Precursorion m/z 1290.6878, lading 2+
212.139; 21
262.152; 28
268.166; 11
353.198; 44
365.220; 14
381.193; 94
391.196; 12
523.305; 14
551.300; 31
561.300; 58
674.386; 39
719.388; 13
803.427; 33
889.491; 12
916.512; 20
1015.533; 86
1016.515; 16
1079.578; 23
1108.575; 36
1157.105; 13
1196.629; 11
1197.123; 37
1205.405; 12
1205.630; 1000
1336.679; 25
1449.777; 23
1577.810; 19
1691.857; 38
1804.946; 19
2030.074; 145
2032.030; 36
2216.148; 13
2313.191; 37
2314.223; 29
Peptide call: GLPPWPQLNQLEQYLEIGLESR [probable, 90%]
Mods: none
Calculated mass: 2579.3384 Da
Precursor mass error: +8.8 ppm
Share of listed intensity explained: 92%
Bonds covered: 16 of 21
From protein: Carboxylesterase 3B (Ces3b, Q8VCU1)
Neutral mass: 2579.361 Da
Stretches of unproven order: G1-L2, P6-Q7, E12-Q13, G18-L19, S21-R22
Matched peaks: [(1205.630, "y20++"), (2030.074, "y17"), (381.193, "internal PPW"), (1015.533, "y17++"), (561.300, "y5"), (674.386, "y6"), (1691.857, "y14"), (1197.123, "y20-NH3++"), (2313.191, "y19"), (1108.575, "y18++"), (803.427, "y7"), (551.300, "b5"), (262.152, "y2"), (1336.679, "y11"), (1449.777, "y12"), (1079.578, "y9"), (916.512, "y8"), (1804.946, "y15"), (1577.810, "y13"), (365.220, "b4"), (523.305, "a5"), (2216.148, "y18"), (1157.105, "y19++"), (719.388, "internal PPWPQL"), (889.491, "b8"), (391.196, "y3"), (1196.629, "y20-H2O++"), (268.166, "b3")]

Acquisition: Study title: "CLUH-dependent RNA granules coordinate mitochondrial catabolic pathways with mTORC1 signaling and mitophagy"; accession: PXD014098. The analysed material came from Mus musculus. The sample: material: primary hepatocytes; genotype: liver-specific Cluh knockout. The enzyme used for digestion was trypsin. MS instrument: Q Exactive | fragmentation: HCD.